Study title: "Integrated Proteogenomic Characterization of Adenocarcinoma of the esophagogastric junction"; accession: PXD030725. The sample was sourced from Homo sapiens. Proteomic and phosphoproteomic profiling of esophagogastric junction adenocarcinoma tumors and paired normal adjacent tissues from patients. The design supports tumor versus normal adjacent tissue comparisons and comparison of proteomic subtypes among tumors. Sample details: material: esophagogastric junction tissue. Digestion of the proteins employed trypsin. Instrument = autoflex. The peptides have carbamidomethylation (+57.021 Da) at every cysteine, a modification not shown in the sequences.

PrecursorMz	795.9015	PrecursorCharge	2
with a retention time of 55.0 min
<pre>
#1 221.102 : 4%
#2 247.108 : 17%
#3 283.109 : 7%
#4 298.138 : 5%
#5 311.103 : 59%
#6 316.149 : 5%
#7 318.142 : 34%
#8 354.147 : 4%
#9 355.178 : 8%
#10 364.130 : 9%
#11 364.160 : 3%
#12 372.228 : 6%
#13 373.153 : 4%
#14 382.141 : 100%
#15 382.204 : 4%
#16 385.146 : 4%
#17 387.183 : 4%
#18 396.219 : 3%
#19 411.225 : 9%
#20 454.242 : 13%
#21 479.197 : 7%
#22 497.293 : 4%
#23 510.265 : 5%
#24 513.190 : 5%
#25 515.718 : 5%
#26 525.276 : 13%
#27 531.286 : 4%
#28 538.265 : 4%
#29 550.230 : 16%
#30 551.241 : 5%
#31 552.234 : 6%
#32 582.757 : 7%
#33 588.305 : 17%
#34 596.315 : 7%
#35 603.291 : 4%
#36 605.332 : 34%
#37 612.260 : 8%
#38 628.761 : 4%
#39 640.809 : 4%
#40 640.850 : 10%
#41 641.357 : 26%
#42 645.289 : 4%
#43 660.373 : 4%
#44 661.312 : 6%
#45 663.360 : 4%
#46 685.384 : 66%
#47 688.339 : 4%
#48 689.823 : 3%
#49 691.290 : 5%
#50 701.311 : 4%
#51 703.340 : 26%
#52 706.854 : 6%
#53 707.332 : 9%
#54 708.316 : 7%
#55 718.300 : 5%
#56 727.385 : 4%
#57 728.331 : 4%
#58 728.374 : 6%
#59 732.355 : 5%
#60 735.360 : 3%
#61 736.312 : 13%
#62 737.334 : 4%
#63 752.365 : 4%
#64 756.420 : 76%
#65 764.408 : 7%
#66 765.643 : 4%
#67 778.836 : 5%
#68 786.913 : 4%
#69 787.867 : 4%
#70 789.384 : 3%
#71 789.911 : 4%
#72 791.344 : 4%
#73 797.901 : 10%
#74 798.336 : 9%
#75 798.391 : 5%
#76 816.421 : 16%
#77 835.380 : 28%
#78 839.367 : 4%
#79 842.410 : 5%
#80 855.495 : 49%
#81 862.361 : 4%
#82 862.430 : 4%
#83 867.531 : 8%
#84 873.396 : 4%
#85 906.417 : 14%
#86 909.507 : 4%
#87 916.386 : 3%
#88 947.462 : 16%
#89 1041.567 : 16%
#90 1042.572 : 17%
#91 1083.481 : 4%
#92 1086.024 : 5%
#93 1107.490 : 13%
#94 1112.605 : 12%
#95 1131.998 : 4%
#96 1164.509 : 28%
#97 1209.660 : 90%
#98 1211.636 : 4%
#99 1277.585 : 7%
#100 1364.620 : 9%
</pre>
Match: M[Oxidation]YAPAWVAPEALQK
P(correct): 0.99
Mods: oxidation on M1 | Elemental formula: C74H111N17O20S | Theoretical neutral mass: 1589.7912 Da | Precursor error: -1.7 ppm | Matched intensity: 61% | Cleavages seen: 7 of 13 | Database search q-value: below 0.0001 | Protein match: Scaffold protein ILK (ILK, Q13418) | Protein positions: 350-363 | Protein's organism: Homo sapiens | Measured neutral mass: 1589.788 Da | Order not shown by the fragments: M1-Y2, P9-K14
Peak identities:
m/z 247.108: b2-CH4SO
m/z 283.109: a2
m/z 298.138: int APE
m/z 311.103: b2
m/z 318.142: b3-CH4SO
m/z 354.147: a3
m/z 355.178: int PAW
m/z 364.130: b3-H2O
m/z 382.141: b3
m/z 411.225: int PEAL
m/z 454.242: int PAWV
m/z 479.197: b4
m/z 550.230: b5
m/z 605.332: y11(2+)
m/z 640.850: y12(2+)
m/z 685.384: y6
m/z 708.316: a6
m/z 718.300: b6-H2O
m/z 736.312: b6
m/z 756.420: y7
m/z 835.380: b7
m/z 842.410: b8-CH4SO
m/z 855.495: y8
m/z 906.417: b8
m/z 1041.567: y9
m/z 1042.572: y9+i
m/z 1112.605: y10
m/z 1209.660: y11